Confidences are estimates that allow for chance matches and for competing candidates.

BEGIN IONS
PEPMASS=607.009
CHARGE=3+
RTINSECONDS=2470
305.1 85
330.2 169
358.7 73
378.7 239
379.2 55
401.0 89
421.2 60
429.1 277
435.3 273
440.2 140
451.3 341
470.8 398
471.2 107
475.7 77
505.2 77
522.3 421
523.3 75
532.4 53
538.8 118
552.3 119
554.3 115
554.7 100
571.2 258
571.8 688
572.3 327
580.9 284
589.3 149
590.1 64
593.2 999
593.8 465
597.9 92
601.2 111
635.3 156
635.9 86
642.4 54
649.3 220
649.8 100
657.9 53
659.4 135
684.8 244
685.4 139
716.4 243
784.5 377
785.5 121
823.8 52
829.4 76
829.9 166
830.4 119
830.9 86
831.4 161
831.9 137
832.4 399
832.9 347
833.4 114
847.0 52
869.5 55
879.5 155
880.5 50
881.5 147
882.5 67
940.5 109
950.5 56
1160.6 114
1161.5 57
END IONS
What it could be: {"[+304.2071]-AEHNLAYGHAK[+304.2071]": "99%"}
PTMs: a TMTpro tag on the N-terminus and a TMTpro tag on K11; Chemical formula: C69[13C]14H129N19[15N]4O22; Theoretical neutral mass: 1818.0034 Da; Explained intensity: 46%; Backbone bonds with an ion: 9 of 10; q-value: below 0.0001; Source protein: DUF4287 domain-containing protein (KY5_3280, A0A291Q9Q9); Position in protein: 50-60; Protein's organism: Streptomyces formicae; Observed mass: 1818.005 Da; Stretches of unproven order: A1-E2
Peaks accounted for:
451.3  y1
522.3  y2
659.4  y3
330.2  y3++
716.4  y4
358.7  y4++
879.5  y5
440.2  y5++
950.5  y6
475.7  y6++
532.4  y7++
589.3  y8++
657.9  y9++
505.2  b2
378.7  b4++
869.5  b5
435.3  b5++
940.5  b6
470.8  b6++
552.3  b7++
1160.6  b8
580.9  b8++
649.3  b9++
684.8  b10++
571.8  b8-H2O++
601.2  precursor-H2O+++
523.3  y2 isotope
880.5  y5 isotope
1161.5  b8 isotope

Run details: The origin of the sample is Streptomyces formicae. Recorded for this sample: material: whole-cell biomass; medium: SFM agar; time: 5 days growth. For digestion, trypsin was used. MS/MS on Orbitrap Eclipse, fragmentation by CID. The fragment scans are low resolution (about ±0.5 m/z).